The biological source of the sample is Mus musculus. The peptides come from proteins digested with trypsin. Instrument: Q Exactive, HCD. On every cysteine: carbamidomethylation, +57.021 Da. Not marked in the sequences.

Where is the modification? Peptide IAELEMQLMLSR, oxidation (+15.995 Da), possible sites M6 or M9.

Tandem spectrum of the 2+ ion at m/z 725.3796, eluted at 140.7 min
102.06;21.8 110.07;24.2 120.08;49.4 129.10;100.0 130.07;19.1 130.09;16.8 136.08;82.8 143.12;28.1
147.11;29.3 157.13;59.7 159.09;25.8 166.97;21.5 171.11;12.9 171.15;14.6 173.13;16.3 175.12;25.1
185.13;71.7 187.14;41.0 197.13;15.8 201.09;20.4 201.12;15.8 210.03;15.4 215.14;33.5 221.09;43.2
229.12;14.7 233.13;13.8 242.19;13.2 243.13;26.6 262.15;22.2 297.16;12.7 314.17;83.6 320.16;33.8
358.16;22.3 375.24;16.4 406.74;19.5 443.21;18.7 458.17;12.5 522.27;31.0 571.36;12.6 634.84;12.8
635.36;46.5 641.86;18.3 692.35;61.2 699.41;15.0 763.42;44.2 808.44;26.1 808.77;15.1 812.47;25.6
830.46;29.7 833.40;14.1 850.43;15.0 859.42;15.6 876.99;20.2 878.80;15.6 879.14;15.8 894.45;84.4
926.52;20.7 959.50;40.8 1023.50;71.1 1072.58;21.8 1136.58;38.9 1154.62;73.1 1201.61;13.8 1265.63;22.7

Localization to M9 is in line with y4 at 522.27, y5 at 635.36 and y6 at 763.42; localization to M6 is not. M9 is the modified position, so the peptide reads IAELEMQLM(ox)LSR.

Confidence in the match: 99%
Peak identities: 102.06 = imm(E) | 157.13 = a2 | 175.12 = y1 | 185.13 = b2 | 262.15 = y2 | 314.17 = b3 | 375.24 = y3 | 443.21 = int(AELE) | 522.27 = y4 | 571.36 = y5-CH4SO | 635.36 = y5 | 699.41 = y6-CH4SO | 763.42 = y6 | 830.46 = y7-CH4SO | 894.45 = y7 | 959.50 = y8-CH4SO | 1023.50 = y8 | 1136.58 = y9 | 1265.63 = y10